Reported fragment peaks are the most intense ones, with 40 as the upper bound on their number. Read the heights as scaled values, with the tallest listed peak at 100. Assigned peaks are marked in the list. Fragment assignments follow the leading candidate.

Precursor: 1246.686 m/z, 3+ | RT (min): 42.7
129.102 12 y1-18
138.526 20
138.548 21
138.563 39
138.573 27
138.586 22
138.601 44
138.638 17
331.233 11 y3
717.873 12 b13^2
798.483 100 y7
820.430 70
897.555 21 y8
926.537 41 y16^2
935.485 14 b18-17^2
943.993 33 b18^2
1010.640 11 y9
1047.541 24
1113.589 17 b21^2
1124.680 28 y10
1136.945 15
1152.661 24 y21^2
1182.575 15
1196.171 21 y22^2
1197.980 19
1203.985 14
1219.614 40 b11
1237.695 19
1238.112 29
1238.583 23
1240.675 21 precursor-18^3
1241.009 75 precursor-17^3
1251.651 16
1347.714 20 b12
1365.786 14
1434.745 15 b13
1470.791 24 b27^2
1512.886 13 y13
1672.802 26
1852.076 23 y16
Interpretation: AFGMEVLRESVKSPVQGAPLEFQLNLVPVRDALK
Confidence in the match: probable
PTMs: none | Bond coverage: 10 of 33 | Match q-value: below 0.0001 | Protein match: Uncharacterized protein (Amuc_0513, B2UNY1) | Protein's organism: Akkermansia muciniphila | Observed mass: 3737.036 Da | Order not shown by the fragments: A1-V11, P14-A18, P19-E21, F22-L24, P28-D31, A32-K34

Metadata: Species: Akkermansia muciniphila ATCC BAA-835. Experimental condition: strain: MucT (ATCC BAA-835); material: cells; medium: basal medium; treatment: vehicle control; time: 21 h. Digested with trypsin. The measurements used Orbitrap Exploris 480 as the mass spectrometer and HCD for fragmentation.